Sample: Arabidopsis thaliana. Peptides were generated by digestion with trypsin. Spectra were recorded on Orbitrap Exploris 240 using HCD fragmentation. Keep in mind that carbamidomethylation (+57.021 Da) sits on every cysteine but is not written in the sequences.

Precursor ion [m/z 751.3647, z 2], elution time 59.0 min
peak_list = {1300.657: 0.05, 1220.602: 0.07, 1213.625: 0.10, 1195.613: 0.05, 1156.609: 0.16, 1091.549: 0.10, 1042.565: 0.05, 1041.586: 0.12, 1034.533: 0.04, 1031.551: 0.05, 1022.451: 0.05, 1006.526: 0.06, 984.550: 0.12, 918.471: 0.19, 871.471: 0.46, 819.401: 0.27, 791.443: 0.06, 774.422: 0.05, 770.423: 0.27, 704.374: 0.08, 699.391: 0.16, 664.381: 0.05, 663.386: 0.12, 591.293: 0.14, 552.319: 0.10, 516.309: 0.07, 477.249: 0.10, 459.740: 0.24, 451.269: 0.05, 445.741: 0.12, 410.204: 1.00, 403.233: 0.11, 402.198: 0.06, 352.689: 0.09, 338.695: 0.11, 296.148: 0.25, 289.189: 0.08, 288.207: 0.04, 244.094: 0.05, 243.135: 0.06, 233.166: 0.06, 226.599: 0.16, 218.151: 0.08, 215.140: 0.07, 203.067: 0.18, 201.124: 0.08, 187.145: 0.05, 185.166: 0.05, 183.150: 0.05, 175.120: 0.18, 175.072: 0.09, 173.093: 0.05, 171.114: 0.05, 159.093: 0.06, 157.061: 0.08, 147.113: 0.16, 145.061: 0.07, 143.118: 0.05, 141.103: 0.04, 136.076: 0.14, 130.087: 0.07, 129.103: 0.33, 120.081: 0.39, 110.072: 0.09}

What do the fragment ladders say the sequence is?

Neutral mass 1500.715 Da (precursor m/z 751.3647, 2+).

The y series is read from the C-terminus and starts from water plus a proton (19.018):
y1 175.120: +156.102 = R
y2 288.207: +113.087 = L/I
y3 451.269: +163.062 = Y
y4 552.319: +101.050 = T
y5 699.391: +147.072 = F
y6 770.423: +71.032 = A
y7 871.471: +101.048 = T
y8 984.550: +113.079 = L/I
y9 1041.586: +57.036 = G
Step from the final y ion to the whole peptide (MH+): 460.14 = an open gap

Reading, N- to C-terminus: (460.14 Da)GLTAFTYLR (unresolved stretches are given as masses). Mass does not tell L from I, so L stands for either.

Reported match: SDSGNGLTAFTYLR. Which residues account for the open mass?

460.14 = SDSGN (calculated 460.155)
The whole peptide comes to 1500.721 Da, against 1500.715 measured.

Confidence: 0.90
What each peak is: 120.081 (immonium F), 136.076 (immonium Y), 175.072 (a2), 175.120 (y1), 203.067 (b2), 288.207 (y2), 451.269 (y3), 552.319 (y4), 699.391 (y5), 770.423 (y6), 871.471 (y7), 984.550 (y8), 1041.586 (y9), 1195.613 (y11-17)